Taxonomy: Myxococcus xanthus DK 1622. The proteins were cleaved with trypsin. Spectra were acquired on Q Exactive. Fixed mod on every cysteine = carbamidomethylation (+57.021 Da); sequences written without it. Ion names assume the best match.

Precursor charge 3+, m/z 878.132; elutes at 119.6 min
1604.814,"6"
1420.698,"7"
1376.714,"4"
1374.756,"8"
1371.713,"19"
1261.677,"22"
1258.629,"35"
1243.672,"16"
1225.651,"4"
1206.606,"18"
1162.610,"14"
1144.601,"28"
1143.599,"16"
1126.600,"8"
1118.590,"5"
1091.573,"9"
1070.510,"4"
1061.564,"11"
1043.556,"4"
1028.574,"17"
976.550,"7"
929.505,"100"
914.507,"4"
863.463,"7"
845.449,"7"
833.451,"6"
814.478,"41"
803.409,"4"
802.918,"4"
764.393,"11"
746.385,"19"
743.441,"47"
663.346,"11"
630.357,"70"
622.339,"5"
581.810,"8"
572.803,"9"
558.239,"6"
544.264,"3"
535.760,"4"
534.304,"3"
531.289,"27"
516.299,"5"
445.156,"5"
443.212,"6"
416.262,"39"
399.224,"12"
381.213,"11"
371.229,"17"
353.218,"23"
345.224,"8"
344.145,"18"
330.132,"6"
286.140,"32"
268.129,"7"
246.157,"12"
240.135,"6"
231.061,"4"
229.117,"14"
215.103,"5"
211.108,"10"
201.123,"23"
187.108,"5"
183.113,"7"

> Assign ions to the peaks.
y2 at 246.157, y3 at 345.224, y4 at 416.262, y5 at 531.289, y6 at 630.357, y7 at 743.441, y8 at 814.478, y9 at 929.505, y10 at 1028.574, y11 at 1143.599, y12 at 1258.629, y13 at 1371.713, b2 at 229.117, b3 at 286.140, b4 at 399.224, b8 at 833.451, b10 at 1061.564, b11 at 1162.610, b11²⁺ at 581.810, b12 at 1261.677, b13 at 1374.756, b15 at 1604.814, b15²⁺ at 802.918, b2-H2O at 211.108, b3-H2O at 268.129, b4-H2O at 381.213, b9-H2O at 914.507, b10-H2O at 1043.556, b11-H2O²⁺ at 572.803, b12-H2O at 1243.672, b12-H2O²⁺ at 622.339, a2 at 201.123, a4 at 371.229, int. SV at 187.108, int. DV at 215.103, int. DD at 231.061, int. DDV at 330.132, int. LDD at 344.145, int. VLDD at 443.212, int. DDVD at 445.156, int. PLHSV at 534.304, int. PLHSVE at 663.346

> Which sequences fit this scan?
EVGIPLHSVETVLDDVDAIVDAVAR - 0.99

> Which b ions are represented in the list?
b2, b3, b4, b8, b10, b11, b12, b13 and b15.

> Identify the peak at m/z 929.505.
Assignment for m/z 929.505: y9, i.e. the last 9 residues (DAIVDAVAR), charge 1+.

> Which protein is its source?
Molybdopterin-binding domain protein (MXAN_3437, Q1D6T9), residues 34 to 58.

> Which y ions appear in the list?
y2, y3, y4, y5, y6, y7, y8, y9, y10, y11, y12 and y13.